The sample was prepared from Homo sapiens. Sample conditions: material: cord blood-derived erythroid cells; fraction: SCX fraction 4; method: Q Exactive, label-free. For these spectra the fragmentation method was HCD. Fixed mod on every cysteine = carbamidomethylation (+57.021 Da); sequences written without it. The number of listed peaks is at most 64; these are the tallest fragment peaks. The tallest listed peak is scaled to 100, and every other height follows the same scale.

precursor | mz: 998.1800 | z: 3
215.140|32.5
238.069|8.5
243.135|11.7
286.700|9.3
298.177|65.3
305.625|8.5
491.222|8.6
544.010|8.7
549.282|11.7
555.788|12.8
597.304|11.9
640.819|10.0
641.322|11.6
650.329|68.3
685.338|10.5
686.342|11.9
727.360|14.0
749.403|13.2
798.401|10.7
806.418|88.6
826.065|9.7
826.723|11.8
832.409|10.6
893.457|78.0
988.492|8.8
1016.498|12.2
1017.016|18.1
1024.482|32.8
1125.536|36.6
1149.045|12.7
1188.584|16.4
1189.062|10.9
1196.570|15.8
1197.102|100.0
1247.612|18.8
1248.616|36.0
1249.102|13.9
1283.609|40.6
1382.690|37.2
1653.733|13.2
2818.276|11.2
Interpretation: [Carbamyl]-LKLTTPTYGDLNHLVSATMSGVTTCLR, probability 95%
PTMs: carbamylation on the N-terminus
Precursor error: +0.8 ppm
Matched intensity: 62%
Bond coverage: 13 of 26
Observed mass: 2991.518 Da
Order not shown by the fragments: L1-T4, P6-Y8, G9-L14, T24-R27
Explained peaks: int(LT) (215.140); y4+ (549.282); y5+ (650.329); y6+ (749.403); y7+ (806.418); y8+ (893.457); y19++ (1016.498); y9+ (1024.482); y10+ (1125.536); y22-NH3++ (1188.584); y11+ (1196.570); y22++ (1197.102); y23++ (1247.612); y12+ (1283.609); y13+ (1382.690)